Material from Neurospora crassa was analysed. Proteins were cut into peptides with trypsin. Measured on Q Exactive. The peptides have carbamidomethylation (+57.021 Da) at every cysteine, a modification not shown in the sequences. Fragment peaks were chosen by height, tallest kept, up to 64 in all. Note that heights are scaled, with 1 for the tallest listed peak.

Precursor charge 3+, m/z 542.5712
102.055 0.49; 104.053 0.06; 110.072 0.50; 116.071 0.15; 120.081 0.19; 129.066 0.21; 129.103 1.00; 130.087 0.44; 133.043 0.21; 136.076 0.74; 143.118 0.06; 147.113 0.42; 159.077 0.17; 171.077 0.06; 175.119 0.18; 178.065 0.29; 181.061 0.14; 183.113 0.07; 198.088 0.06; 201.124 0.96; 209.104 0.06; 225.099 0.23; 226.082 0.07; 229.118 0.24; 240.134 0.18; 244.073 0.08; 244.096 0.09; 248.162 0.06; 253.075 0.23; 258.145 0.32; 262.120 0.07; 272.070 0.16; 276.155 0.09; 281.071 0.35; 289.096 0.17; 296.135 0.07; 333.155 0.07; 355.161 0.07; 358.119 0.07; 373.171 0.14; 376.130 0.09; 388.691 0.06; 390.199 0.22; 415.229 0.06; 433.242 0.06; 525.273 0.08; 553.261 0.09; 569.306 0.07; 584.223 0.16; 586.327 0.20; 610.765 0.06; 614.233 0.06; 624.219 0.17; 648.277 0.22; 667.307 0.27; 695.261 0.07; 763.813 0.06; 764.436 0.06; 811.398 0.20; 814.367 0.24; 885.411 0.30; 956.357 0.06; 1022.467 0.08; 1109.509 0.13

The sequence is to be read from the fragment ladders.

Taking the precursor at m/z 542.5712 with its charge of 3+, we get a neutral mass of 1624.692 Da.

Start at 19.018 (water plus a proton) and follow the y series from the C-terminus:
y1 147.113: +128.095 = K
y2 276.155: +129.042 = E
y3 390.199: +114.044 = N
y4 553.261: +163.062 = Y
y5 667.307: +114.046 = N
y6 814.367: +147.060 = F
y7 885.411: +71.044 = A
y8 1022.467: +137.056 = H
y9 1109.509: +87.042 = S
Last y ion to whole peptide (MH+): 516.19 = a gap that this step does not resolve

These singly charged ions give only part of the sequence: <516.19>SHAFNYNEK.

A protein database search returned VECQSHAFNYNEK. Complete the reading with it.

The gap of 516.19 is VEC[Carbamidomethyl]Q, calculated 516.200.
Whole peptide: calculated 1624.694 Da, measured 1624.692.

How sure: 0.99
Peak assignments:
- y1-H2O, 129.103
- a2, 201.124
- imm Y, 136.076
- imm H, 110.072
- imm E, 102.055
- y1-NH3, 130.087
- y1, 147.113
- y2-H2O, 258.145
- y7, 885.411
- y5, 667.307
- y6, 814.367
- b2, 229.118
- int(SH), 225.099
- y3, 390.199
- imm C(cam), 133.043
- imm F, 120.081
- int(CQ), 289.096
- y3-NH3, 373.171
- y9, 1109.509
- y2, 276.155
- int(CQS), 376.130
- y4, 553.261
- y8, 1022.467
- int(AFN), 333.155
- int(SHA), 296.135
- int(FN), 262.120
- int(CQS-H2O), 358.119
- int(HA), 209.104
- y12(2+), 763.813
- y10-NH3(2+), 610.765